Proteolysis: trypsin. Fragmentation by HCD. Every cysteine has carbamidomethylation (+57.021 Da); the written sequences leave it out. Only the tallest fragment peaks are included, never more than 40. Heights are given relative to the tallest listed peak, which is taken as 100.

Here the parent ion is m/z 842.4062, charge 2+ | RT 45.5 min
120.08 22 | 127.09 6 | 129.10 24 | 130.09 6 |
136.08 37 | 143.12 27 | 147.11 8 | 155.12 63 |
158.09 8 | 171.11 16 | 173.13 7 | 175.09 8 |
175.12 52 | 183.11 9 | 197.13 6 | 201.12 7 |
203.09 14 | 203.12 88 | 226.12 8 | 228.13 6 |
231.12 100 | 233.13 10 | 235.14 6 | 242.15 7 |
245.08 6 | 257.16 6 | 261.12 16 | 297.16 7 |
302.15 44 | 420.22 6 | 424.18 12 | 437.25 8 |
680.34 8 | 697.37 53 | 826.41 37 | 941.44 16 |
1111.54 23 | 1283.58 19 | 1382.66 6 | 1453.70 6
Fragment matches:
  136.08 imm Y
  143.12 internal-AV-CO
  158.09 y1-NH3+
  171.11 internal-AV
  175.09 internal-MA-CO
  175.12 y1+
  203.09 internal-MA
  203.12 a2+
  228.13 internal-AVG
  231.12 b2+
  233.13 internal-PY-CO
  245.08 internal-DE
  257.16 y2-NH3+
  261.12 internal-PY
  302.15 b3+
  420.22 y3-NH3+
  424.18 internal-PYY
  437.25 y3+
  680.34 y5-NH3+
  697.37 y5+
  826.41 y6+
  941.44 y7+
  1111.54 y9+
  1283.58 y11+
  1382.66 y12+
  1453.70 y13+
Peptide call: VMAVGDGIDEPYYVR (99%)
Chemical formula: C75H114N18O24S
Measured neutral mass: 1682.798 Da
Residues the ladder does not order: V1-M2, G5-D6, G7-I8, P11-Y12, Y13-V14